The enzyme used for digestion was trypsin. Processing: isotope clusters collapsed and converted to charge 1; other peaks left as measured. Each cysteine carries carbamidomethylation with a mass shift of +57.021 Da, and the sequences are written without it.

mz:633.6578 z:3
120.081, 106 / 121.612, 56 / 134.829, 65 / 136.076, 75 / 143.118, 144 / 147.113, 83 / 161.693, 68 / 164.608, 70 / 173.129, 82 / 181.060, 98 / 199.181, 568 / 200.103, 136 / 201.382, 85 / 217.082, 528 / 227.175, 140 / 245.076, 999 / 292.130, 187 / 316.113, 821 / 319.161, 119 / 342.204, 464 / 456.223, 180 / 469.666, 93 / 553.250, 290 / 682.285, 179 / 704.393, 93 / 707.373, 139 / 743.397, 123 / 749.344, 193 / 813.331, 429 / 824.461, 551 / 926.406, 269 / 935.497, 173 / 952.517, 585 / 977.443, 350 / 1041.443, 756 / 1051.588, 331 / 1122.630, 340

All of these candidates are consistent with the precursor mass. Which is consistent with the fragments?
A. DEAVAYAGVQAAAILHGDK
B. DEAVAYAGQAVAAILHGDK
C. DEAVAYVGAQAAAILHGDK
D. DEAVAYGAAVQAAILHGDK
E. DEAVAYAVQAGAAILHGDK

DEAVAYGAAVQAAILHGDK, listed as D. For the b and y ions, the match counts are 8 for A, 8 for B, 7 for C, 10 for D and 8 for E.

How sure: almost certain
Matched peaks: 136.076 (imm(Y)) | 147.113 (y1) | 199.181 (int. IL-CO) | 200.103 (int. QA) | 217.082 (a2) | 227.175 (int. IL) | 245.076 (b2) | 292.130 (int. AYG) | 316.113 (b3) | 319.161 (y3) | 456.223 (y4) | 707.373 (y14++) | 824.461 (y8) | 935.497 (y9-NH3) | 952.517 (y9) | 1051.588 (y10) | 1122.630 (y11)